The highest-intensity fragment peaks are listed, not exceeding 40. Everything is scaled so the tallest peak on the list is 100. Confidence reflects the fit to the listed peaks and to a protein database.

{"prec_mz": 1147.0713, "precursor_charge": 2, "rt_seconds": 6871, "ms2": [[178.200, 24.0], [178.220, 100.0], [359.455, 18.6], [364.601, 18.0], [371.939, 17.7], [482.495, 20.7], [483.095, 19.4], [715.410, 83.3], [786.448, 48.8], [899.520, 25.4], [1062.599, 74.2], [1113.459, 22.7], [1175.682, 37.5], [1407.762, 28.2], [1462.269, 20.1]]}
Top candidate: LPQGC[+57.0215]GEQTM[+15.9949]IYLAPTLAASR [very likely]
Modifications: carbamidomethylation on C5 and oxidation on M10
Chemical formula: C98H161N27O32S2
Precursor error: +1.7 ppm
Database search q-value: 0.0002
Residues the ladder does not order: L1-M10, P15-R21
Marked peaks: [(715.41, "y7"), (786.45, "y8"), (899.52, "y9"), (1062.60, "y10"), (1175.68, "y11")]

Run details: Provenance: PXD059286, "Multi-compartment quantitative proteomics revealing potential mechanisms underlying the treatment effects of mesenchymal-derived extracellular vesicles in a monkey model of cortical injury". The specimen is from Macaca mulatta. The sample: material: depleted plasma; health: cortical injury of primary motor cortex; time: 14 days after injury (before second infusion). The digestion used trypsin. The instrument was Orbitrap Fusion Lumos, and the fragmentation method was HCD.